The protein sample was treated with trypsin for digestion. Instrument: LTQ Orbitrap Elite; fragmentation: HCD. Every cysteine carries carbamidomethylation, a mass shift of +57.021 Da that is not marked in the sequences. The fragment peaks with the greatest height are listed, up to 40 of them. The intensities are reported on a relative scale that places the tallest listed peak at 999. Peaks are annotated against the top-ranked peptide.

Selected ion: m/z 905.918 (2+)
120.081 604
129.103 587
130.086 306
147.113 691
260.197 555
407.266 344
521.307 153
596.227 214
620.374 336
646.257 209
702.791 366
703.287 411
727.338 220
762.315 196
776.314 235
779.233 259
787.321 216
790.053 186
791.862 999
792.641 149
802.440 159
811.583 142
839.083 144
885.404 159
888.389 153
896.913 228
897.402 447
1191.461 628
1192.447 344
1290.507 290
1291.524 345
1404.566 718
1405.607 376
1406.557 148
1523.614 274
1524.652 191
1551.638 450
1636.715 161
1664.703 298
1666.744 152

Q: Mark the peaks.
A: 147.11 is y1 +K, 260.20 is y2 +L, 407.27 is y3 +F, 521.31 is y4 +N, 620.37 is y5 +V, 727.34 is y12++, 791.86 is y13++ +E, 1191.46 is b10, 596.23 is b10++, 1290.51 is b11 +V, 1404.57 is b12 +N, 702.79 is b12++, 1551.64 is b13 +F, 776.31 is b13++, 1664.70 is b14 +L, 129.10 is y1-H2O, 130.09 is y1-NH3, 1636.72 is a14, 896.91 is precursor-H2O++, 897.40 is precursor-NH3++, 120.08 is imm(F), 703.29 is b12++ iso1

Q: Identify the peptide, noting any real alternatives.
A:
1. LDEGCTERDDVNFLK (confidence 0.99)

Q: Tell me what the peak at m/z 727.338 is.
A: What appears at m/z 727.338 is y12++, namely the last 12 residues (GCTERDDVNFLK), charge 2+.